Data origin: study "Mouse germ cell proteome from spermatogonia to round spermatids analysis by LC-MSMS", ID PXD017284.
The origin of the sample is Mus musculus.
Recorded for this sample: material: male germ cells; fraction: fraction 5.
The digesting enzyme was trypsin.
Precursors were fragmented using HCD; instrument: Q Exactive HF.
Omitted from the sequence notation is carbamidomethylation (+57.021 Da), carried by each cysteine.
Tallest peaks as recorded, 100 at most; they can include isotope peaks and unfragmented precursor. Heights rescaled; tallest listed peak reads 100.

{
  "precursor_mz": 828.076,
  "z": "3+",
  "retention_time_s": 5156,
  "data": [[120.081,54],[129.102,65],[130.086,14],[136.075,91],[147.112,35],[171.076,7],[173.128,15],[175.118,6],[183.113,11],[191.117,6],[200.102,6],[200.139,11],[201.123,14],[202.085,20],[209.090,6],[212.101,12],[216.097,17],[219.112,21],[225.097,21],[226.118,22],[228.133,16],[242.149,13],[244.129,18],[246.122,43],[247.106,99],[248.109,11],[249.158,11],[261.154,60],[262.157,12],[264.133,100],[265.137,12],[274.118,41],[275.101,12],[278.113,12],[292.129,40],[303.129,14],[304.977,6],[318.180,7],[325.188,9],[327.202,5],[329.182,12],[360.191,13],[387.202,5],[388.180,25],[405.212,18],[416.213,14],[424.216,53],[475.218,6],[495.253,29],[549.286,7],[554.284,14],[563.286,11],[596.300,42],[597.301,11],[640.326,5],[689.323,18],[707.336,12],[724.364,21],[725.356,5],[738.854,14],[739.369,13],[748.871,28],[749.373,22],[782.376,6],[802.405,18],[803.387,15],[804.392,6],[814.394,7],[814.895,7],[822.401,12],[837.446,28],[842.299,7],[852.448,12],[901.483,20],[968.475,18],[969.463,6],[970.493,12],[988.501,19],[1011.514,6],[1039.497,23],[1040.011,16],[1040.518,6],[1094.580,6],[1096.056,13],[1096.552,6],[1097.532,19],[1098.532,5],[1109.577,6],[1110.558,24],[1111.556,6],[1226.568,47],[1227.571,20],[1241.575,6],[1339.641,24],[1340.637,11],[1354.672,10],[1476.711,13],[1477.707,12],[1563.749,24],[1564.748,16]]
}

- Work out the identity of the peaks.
  147.11 (y1); 261.15 (y2); 424.22 (y3); 495.25 (y4); 596.30 (y5); 724.36 (y6); 837.45 (y7); 968.48 (y8); 1097.53 (y9); 1226.57 (y10); 1339.64 (y11); 1476.71 (y12); 738.85 (y12(2+)); 1563.75 (y13); 782.38 (y13(2+)); 1039.50 (y18(2+)); 1096.06 (y19(2+)); 292.13 (b2); 405.21 (b3); 707.34 (b6); 129.10 (y1-H2O); 130.09 (y1-NH3); 244.13 (y2-NH3); 274.12 (b2-H2O); 275.10 (b2-NH3); 387.20 (b3-H2O); 388.18 (b3-NH3); 475.22 (b4-NH3); 689.32 (b6-H2O); 802.41 (b7-H2O); 803.39 (b7-NH3); 901.48 (b8-H2O); 988.50 (b9-H2O); 563.29 (b10-H2O(2+)); 748.87 (b13-H2O(2+)); 814.39 (b14-H2O(2+)); 264.13 (a2); 822.40 (parent-NH3(3+)); 173.13 (internal LS-CO); 183.11 (internal LS-H2O); 200.14 (internal NL-CO); 201.12 (internal LS); 216.10 (internal TN); 225.10 (internal SH); 228.13 (internal NL); 242.15 (internal LQ); 278.11 (internal YN); 303.13 (internal STN); 327.20 (internal NLV); 329.18 (internal TNL); 416.21 (internal LSTN); 136.08 (immonium Y); 262.16 (y2+i); 265.14 (a2+i); 597.30 (y5+i); 749.37 (b13-H2O(2+)+i); 804.39 (b7-NH3+i); 814.90 (b14-H2O(2+)+i); 1096.55 (y19(2+)+i); 1098.53 (y9+i); 1227.57 (y10+i); 1340.64 (y11+i); 1477.71 (y12+i); 1564.75 (y13+i)

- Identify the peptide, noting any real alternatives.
  QYLSTNLVSHIEEMLQTAYNK
Assignment confidence: confident, 99%